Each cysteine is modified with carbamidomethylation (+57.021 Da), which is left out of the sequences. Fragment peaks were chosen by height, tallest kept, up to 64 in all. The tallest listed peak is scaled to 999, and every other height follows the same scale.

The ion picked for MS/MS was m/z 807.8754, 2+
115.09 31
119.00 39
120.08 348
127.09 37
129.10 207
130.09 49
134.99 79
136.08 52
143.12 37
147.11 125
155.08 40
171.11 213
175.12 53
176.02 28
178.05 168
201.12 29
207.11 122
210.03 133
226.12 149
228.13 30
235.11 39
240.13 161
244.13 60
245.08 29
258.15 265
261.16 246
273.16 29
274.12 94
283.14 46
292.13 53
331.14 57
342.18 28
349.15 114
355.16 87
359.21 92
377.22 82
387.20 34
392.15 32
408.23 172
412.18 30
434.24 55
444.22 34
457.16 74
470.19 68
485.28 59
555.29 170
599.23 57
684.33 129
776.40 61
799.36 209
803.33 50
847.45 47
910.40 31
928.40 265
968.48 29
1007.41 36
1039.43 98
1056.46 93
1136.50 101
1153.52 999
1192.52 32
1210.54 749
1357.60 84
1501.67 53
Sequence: IGSFGPQEDEFFNK
Conf.: 0.99
Molecular formula: C74H103N17O24 | Backbone bonds with an ion: 13 of 13 | Neutral mass: 1613.736 Da | Stretches of unproven order: none
Peak identities: y1 147.11, y2 261.16, y3 408.23, y4 555.29, y5 684.33, y6 799.36, y7 928.40, y8 1056.46, y9 1153.52, y10 1210.54, y11 1357.60, y13 1501.67, b2 171.11, b3 258.15, y1-H2O 129.10, y1-NH3 130.09, y2-NH3 244.13, y7-H2O 910.40, y8-NH3 1039.43, y9-NH3 1136.50, y10-H2O 1192.52, b3-H2O 240.13, b4-H2O 387.20, b5-H2O 444.22, a2 143.12, internal GP-CO 127.09, internal GP 155.08, internal SF-CO 207.11, internal PQ 226.12, internal SF 235.11, internal ED 245.08, internal GSF-H2O 274.12, internal GPQ 283.14, internal GSF 292.13, internal GSFG 349.15, internal PQE 355.16, internal DEF 392.15, internal GPQE 412.18, internal PQED 470.19, internal PQEDE 599.23, F immonium 120.08

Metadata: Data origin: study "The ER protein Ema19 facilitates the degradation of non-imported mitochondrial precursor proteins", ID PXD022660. The study's record names Chlamydomonas reinhardtii and Saccharomyces cerevisiae. Proteins were proteolysed with trypsin. Analysis was carried out on Q Exactive HF. The software merged each recognised isotope cluster into one peak at charge 1.